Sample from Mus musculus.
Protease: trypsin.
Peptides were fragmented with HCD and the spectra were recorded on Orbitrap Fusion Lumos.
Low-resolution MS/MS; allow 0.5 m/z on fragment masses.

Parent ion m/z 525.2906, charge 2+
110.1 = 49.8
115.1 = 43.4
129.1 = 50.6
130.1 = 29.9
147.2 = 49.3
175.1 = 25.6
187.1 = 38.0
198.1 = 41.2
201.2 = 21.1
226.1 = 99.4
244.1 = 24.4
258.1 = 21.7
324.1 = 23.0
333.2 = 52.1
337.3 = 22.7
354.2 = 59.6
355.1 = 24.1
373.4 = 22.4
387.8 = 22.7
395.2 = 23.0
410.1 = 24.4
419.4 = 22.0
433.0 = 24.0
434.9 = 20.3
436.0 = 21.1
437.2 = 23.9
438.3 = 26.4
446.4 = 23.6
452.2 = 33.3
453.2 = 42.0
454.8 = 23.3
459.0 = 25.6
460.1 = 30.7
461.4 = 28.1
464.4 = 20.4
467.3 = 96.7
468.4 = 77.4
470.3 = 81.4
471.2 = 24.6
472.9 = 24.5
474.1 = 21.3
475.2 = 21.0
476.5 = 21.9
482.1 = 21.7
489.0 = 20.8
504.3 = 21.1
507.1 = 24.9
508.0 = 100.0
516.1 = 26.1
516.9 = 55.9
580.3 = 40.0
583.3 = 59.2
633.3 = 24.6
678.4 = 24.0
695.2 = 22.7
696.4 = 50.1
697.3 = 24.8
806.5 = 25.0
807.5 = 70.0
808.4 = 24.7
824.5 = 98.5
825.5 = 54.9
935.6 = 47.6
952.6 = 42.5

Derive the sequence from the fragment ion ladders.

Charge 2+ and m/z 525.2906 put the neutral mass of the precursor at 1048.567 Da.

Series: y; read from: C-terminus; start: water plus a proton (19.018):
y1 147.2: +128.2 = K/Q
y(n) 333.2: +186.0 = possibly W, or A + D, or E + G, or S + V (order not shown)
y(n) 470.3: +137.1 = H
y(n) 583.3: +113.0 = L/I
y(n) 696.4: +113.1 = L/I
y(n) 824.5: +128.1 = K/Q
y(n) 952.6: +128.1 = K/Q
Beyond the last y ion, up to the whole peptide (MH+): 97.0 = P

b-ion ladder, read starting at the N-terminus, from a single proton (1.007):
b2 226.1: +225.1 = possibly K/Q + P (order not shown)
b3 354.2: +128.1 = K/Q
b4 467.3: +113.1 = L/I
b5 580.3: +113.0 = L/I

Putting the steps together: P(K/Q)(K/Q)LLH(186.0 Da)(K/Q). This is not a full sequence. Any L could be I.

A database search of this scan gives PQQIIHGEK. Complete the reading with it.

186.0: GE, 186.064 by calculation
Peptide mass: 1048.567 Da (calculated).

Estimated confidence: high, 99%
Peak labels:
y(1)	147.2
y(3)	333.2
y(4)	470.3
y(5)	583.3
y(6)	696.4
y(7)	824.5
y(8)	952.6
b(2)	226.1
b(3)	354.2
b(4)	467.3
b(5)	580.3
b(7)^2	387.8
y(1)-18	129.1
y(6)-18	678.4
y(7)-18	806.5
a(2)	198.1
H immonium	110.1
y(4) iso1	471.2
y(6) iso1	697.3
y(7) iso1	825.5